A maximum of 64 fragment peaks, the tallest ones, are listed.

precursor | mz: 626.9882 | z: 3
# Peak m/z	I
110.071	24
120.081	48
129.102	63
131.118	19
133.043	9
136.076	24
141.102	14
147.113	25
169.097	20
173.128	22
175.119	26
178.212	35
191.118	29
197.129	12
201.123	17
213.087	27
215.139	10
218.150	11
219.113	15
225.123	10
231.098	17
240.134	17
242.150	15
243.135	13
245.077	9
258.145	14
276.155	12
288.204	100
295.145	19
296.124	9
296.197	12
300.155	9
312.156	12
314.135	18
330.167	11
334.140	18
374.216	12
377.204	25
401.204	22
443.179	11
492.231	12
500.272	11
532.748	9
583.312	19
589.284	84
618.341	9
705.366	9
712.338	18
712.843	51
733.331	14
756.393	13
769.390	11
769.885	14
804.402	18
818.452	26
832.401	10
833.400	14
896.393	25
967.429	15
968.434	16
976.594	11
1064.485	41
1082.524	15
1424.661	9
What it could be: none found

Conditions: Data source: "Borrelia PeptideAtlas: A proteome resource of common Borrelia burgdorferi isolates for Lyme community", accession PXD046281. The analysed material came from Borreliella burgdorferi. Conditions of this sample: run type: fraction series; strain: B31-5A4; extract: total proteome, high pH reversed-phase fractionation; fraction: fraction 3.